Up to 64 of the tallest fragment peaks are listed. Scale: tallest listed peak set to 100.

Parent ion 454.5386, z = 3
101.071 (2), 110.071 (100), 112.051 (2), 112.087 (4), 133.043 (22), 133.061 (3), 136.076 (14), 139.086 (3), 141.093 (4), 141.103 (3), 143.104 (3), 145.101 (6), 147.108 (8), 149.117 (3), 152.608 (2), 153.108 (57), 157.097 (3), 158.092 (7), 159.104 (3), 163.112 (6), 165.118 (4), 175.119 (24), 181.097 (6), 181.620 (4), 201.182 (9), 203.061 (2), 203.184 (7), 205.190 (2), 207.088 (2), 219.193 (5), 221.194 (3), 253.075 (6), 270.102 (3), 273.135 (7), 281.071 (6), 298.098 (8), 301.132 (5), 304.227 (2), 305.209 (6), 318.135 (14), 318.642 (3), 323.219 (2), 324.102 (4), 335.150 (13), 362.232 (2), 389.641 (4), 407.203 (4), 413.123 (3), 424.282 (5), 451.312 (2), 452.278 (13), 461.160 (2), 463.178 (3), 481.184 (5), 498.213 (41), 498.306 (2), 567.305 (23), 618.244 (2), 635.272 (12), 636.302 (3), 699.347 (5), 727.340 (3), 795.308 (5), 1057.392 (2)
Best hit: (+304.21)-FN(+0.98)C(+57.02)HYC(+57.02)R (secure, 99%)
Formula: C51[13C]7H84N17[15N]O16S2
Calculated mass: 1360.5959 Da
Bonds covered: 6 of 6
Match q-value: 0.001
From protein: FHL1/2/3/5 N-terminal LIM domain-containing protein (A0A452DKA9)
Organism: Capra hircus
Residues the ladder does not order: none
Fragment matches:
* 110.071 = Imm-H
* 112.087 = Imm-R-17
* 133.043 = Imm-C(cam)
* 136.076 = Imm-Y
* 158.092 = y1-17
* 175.119 = y1
* 270.102 = internal C(+57.02)H-28
* 273.135 = internal HY-28
* 298.098 = internal C(+57.02)H
* 301.132 = internal HY
* 318.135 = y4(2+)
* 324.102 = internal YC(+57.02)
* 335.150 = y2
* 389.641 = y5-17(2+)
* 413.123 = internal N(+0.98)C(+57.02)H
* 424.282 = a1
* 452.278 = b1
* 461.160 = internal C(+57.02)HY
* 481.184 = y3-17
* 498.213 = y3
* 567.305 = b2
* 618.244 = y4-17
* 635.272 = y4
* 699.347 = a3
* 727.340 = b3
* 795.308 = y5

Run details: Taxonomy: Capra hircus. Experimental condition: strain: Anhui white goat; material: ovary; itraq mix: prepubertal and pubertal ovaries. Proteolysis: trypsin. The peptides were measured on Q Exactive HF.